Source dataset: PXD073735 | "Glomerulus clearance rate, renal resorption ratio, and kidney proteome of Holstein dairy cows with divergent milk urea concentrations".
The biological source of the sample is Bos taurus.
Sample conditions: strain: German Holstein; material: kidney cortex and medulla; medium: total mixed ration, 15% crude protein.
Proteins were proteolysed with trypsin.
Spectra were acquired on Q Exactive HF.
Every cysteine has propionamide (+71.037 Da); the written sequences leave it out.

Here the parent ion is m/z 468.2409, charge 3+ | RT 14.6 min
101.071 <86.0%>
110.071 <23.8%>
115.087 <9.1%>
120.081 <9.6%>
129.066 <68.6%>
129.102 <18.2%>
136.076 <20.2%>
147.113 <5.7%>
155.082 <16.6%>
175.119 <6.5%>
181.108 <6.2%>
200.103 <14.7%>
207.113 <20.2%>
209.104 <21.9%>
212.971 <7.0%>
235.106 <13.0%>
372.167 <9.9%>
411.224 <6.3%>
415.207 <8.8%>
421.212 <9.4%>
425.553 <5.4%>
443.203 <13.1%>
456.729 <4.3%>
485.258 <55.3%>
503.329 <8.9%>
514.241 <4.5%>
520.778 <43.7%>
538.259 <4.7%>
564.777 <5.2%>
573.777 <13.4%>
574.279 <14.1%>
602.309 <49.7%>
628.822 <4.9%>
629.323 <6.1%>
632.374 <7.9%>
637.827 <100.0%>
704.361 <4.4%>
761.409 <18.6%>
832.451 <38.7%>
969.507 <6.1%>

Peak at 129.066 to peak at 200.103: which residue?
The spacing comes out at 71.037. That corresponds to alanine (A), residue mass 71.037.

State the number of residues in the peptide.
Number of residues: 13.

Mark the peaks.
- 147.113: y1 +K
- 503.329: y4 +SIR
- 632.374: y5 +E
- 761.409: y6 +E
- 832.451: y7 +A
- 969.507: y8 +H
- 485.258: y8^2+
- 520.778: y9^2+ +A
- 602.309: y10^2+ +Y
- 637.827: y11^2+ +A
- 425.553: y11^3+
- 129.066: b2 +GA
- 200.103: b3 +A
- 129.102: y1-H2O
- 628.822: y11-H2O^2+
- 101.071: a2
- 181.108: internal AH-CO
- 207.113: internal AY-CO
- 209.104: internal AH
- 235.106: internal AY
- 372.167: internal YAH
- 443.203: internal AYAH
- 110.071: immonium H
- 136.076: immonium Y
- 629.323: y11-H2O^2+ isotope

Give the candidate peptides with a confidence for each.
GAAYAHAEESIRK (99%)